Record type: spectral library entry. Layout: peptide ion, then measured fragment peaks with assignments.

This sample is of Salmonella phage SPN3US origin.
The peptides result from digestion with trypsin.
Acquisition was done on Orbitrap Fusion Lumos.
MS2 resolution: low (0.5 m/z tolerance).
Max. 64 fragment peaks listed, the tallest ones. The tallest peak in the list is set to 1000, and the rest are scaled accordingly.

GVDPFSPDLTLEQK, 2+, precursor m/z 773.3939
781.48 : 1000
782.45 : 894
764.32 : 809 = prec-H2O++
765.30 : 685
129.16 : 512 = a2
943.45 : 465 = y8
1030.42 : 315 = y9
217.11 : 288
147.16 : 285 = y1
120.11 : 247 = imm F
440.14 : 241
185.14 : 234
245.21 : 212
278.20 : 202
332.18 : 200
157.16 : 198 = b2
488.26 : 190 = a5
130.15 : 184
136.11 : 179
213.17 : 160
183.20 : 155
175.15 : 153
667.34 : 146
618.30 : 140 = y5
637.92 : 139 = y11++
472.28 : 138 = y8++
755.41 : 133
258.06 : 128 = y2-NH3
389.24 : 123
528.24 : 120
314.21 : 120
427.26 : 119
487.20 : 116
756.32 : 116
369.21 : 116 = b4
540.26 : 115
428.27 : 115
447.19 : 112
517.29 : 111 = y4
211.20 : 110
383.16 : 110
272.17 : 109 = b3
709.40 : 104
244.23 : 104 = a3
342.12 : 103
201.14 : 99
506.57 : 98
729.32 : 98
225.17 : 96
187.12 : 96
666.38 : 96
340.12 : 94
627.23 : 93
302.08 : 93
731.38 : 92 = y6
358.14 : 92
628.54 : 92
110.12 : 92
636.26 : 91
228.23 : 91
411.16 : 91
227.27 : 89
413.25 : 89
169.22 : 89
P(correct): 99%

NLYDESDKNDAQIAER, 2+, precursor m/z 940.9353
200.10 : 1000 = a2
228.10 : 683 = b2
687.33 : 457 = y6
175.15 : 354 = y1
827.47 : 339 = y14++
1044.53 : 337 = y9
136.02 : 335 = imm Y
916.39 : 312 = y8
375.26 : 305 = y3
923.44 : 289
488.15 : 286 = y4 or b4-H2O
802.31 : 228 = y7
931.85 : 215 = prec-H2O++
129.16 : 210
1159.43 : 193 = y10
922.73 : 168
391.06 : 160 = b3
1246.39 : 151 = y11
877.38 : 136
688.16 : 128 = y6 isotope
301.21 : 126
394.22 : 125
319.20 : 119
888.86 : 118
850.37 : 113
459.32 : 111
623.72 : 111 = y11++
279.05 : 106
679.30 : 106
616.23 : 103 = y5
876.53 : 103
183.29 : 103
522.30 : 101
341.28 : 100
696.33 : 98
804.17 : 96
621.39 : 94
649.85 : 87
901.96 : 85
244.21 : 84
523.30 : 84
743.37 : 84
813.35 : 84
728.14 : 84
346.05 : 82
110.07 : 82
528.07 : 81
864.64 : 81
159.07 : 81
201.05 : 79
429.35 : 79
836.54 : 78
412.63 : 76
408.19 : 76
373.20 : 76 = b3-H2O
355.23 : 76
458.25 : 75
392.03 : 75
345.30 : 75
506.21 : 75 = b4
489.01 : 74
376.26 : 74 = y3 isotope
557.23 : 73
400.27 : 73
P(correct): 99%